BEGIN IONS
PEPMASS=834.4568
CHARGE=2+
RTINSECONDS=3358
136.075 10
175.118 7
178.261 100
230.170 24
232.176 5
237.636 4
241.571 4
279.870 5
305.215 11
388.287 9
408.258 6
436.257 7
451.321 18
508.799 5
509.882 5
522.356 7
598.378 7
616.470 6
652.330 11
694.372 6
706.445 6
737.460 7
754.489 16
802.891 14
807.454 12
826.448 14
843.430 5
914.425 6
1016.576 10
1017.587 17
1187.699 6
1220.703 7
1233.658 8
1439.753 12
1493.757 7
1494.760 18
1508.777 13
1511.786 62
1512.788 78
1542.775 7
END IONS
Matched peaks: cleaved tag 305.215, a1 408.258, b1 436.257, y1 451.321, y5 2+ 508.799, b3 652.330, y3-NH3 737.460, y3 754.489, b5 914.425, y5 1016.576
Candidate sequences:
1. [TMTpro]-MTDFDRFK[TMTpro]	98%
Mods: a TMTpro tag on the N-terminus and a TMTpro tag on K8
Molecular formula: C63[13C]14H120N14[15N]4O20S
Calculated monoisotopic mass: 1666.8998 Da
Mass error: -0.5 ppm
Matched intensity: 17%
Observed mass: 1666.899 Da
Order not shown by the fragments: T2-D3, F4-D5, R6-F7

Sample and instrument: Species of origin: Mus musculus. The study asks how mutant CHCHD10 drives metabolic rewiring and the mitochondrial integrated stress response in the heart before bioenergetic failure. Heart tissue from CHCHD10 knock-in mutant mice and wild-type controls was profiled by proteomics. Recorded for this sample: material: heart. The digestion used trypsin. The peptide ions were fragmented by HCD; the mass spectrometer was Orbitrap Fusion Lumos.